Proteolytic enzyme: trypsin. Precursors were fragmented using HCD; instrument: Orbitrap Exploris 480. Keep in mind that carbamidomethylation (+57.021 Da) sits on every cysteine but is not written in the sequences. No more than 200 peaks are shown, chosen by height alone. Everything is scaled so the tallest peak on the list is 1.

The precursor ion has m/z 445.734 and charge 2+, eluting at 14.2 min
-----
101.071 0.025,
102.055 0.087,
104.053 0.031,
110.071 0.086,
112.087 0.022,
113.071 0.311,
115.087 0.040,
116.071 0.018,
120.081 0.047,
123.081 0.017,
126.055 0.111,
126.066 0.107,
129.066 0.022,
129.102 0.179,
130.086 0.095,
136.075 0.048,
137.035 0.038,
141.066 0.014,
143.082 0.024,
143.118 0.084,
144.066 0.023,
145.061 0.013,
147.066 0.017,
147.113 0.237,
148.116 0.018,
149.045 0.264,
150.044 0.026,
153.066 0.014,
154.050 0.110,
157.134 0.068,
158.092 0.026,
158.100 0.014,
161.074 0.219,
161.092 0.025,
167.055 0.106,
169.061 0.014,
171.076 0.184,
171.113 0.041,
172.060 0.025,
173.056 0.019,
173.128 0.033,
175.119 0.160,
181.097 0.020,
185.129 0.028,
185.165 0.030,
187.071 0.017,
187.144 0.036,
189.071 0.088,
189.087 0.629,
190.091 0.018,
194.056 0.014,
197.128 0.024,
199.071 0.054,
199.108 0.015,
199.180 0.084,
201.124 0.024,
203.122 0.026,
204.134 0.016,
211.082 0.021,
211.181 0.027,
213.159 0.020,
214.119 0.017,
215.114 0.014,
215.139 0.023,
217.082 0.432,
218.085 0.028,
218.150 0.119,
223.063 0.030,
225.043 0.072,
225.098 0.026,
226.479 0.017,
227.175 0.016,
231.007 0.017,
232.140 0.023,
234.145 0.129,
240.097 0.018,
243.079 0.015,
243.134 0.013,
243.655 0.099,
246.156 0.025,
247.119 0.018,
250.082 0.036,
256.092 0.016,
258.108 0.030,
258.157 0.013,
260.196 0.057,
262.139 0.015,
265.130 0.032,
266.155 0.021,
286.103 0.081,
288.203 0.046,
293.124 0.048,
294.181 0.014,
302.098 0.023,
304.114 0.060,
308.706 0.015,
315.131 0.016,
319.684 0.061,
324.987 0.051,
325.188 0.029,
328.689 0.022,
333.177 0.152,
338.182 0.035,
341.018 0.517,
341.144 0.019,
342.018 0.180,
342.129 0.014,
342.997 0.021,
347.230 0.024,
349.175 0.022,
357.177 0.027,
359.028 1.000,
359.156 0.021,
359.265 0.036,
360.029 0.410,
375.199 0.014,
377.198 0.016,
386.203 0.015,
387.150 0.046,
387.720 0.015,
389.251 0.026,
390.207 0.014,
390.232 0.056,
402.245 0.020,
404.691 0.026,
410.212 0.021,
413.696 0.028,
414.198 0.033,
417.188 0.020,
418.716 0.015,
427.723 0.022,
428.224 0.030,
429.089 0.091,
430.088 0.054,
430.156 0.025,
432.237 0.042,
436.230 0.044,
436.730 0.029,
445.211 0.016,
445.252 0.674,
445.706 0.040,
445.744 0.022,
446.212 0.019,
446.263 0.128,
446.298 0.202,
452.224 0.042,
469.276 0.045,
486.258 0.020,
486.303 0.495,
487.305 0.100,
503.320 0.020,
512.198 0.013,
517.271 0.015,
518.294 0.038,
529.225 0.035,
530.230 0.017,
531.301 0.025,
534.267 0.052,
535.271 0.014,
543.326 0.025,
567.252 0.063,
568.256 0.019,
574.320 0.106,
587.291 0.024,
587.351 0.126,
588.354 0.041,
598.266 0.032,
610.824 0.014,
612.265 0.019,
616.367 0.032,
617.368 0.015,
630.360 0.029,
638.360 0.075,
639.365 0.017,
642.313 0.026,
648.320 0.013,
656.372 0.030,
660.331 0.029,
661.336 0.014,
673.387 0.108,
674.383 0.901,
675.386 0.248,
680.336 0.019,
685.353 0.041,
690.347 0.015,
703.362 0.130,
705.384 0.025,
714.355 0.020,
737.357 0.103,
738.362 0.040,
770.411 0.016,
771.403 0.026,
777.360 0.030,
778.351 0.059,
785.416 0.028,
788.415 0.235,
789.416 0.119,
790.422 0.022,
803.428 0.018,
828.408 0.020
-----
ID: SESTPTLR
Chance of being right: 0.99
Other candidates: nothing close
PTMs: none
Molecular formula: C36H63N11O15
Calculated monoisotopic mass: 889.4505 Da
Stretches of unproven order: none
Marked peaks: 102.055 imm. E, 112.087 imm. R-NH3, 158.092 y1-NH3+, 175.119 y1+, 189.087 a2+, 190.091 a2+ 13C, 199.071 b2-H2O+, 217.082 b2+, 218.085 b2+ 13C, 243.655 y4++, 286.103 b3-H2O+, 288.203 y2+, 294.181 y5++, 304.114 b3+, 328.689 y6-H2O++, 387.150 b4-H2O+, 389.251 y3+, 469.276 y4-NH3+, 486.303 y4+, 487.305 y4+ 13C, 587.351 y5+, 588.354 y5+ 13C, 656.372 y6-H2O+, 674.383 y6+, 675.386 y6+ 13C, 785.416 y7-H2O+, 803.428 y7+